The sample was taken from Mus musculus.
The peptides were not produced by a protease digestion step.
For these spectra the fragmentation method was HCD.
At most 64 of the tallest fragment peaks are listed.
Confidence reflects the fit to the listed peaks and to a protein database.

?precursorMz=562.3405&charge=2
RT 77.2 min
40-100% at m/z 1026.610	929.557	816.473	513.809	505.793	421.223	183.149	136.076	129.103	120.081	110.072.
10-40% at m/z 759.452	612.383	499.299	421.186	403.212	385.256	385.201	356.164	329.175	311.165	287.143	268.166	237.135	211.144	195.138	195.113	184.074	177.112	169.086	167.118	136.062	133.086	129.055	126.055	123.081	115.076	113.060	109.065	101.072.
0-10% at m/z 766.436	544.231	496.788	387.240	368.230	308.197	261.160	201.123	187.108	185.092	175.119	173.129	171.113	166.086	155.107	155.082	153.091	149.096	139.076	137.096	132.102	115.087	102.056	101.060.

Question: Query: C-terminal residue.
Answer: It is leucine or isoleucine (L/I).

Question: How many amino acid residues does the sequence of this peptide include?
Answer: Number of residues: 10.

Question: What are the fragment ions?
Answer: y1 (132.102); y3 (385.256); y4 (499.299); y5 (612.383); y6 (759.452); y7 (816.473); y8 (929.557); y9 (1026.610); y9^2 (513.809); b2 (195.113); b3 (308.197); b9^2 (496.788); y3-NH3 (368.230); a2 (167.118); int. PLG (268.166); imm(F) (120.081)

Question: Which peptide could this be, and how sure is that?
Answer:
- PPLGFLNPRL, very likely, 90%

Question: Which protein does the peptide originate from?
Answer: Tripeptidyl-peptidase 1 (Tpp1, O89023), residues 497 to 506; number of other genes with the same peptide: 1.

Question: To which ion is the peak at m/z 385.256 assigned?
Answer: Ion y3 is the peak at m/z 385.256: the last 3 residues (PRL), charge 1+.

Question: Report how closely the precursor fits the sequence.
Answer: The theoretical m/z is 562.3348, which gives an error of +10.2 ppm.

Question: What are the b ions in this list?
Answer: b2, b3 and b9.